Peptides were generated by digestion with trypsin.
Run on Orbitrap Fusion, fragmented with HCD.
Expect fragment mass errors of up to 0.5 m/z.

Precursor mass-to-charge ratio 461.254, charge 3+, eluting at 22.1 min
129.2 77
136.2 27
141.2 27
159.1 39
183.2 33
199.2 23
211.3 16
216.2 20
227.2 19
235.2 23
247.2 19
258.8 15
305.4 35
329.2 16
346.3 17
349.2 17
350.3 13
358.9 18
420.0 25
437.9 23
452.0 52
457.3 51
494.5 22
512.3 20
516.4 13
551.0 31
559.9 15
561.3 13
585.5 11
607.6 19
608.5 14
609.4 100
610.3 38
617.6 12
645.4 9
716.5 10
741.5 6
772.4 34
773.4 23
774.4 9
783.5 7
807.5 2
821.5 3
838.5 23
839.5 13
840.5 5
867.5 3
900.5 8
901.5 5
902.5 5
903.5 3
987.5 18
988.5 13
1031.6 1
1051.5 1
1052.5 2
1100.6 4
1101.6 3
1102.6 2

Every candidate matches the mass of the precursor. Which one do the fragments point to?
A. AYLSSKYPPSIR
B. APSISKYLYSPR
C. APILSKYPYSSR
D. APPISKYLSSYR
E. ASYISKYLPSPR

C fits best.

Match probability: 99%
Fragment annotation:
136.2  imm. Y
141.2  a2
305.4  y5^2+
349.2  y3
437.9  y11^3+
494.5  y8^2+
512.3  y4
551.0  y9^2+
607.6  y10^2+
609.4  y5
772.4  y6
900.5  y7
901.5  y7 M+1
987.5  y8
988.5  y8 M+1
1100.6  y9
1101.6  y9 M+1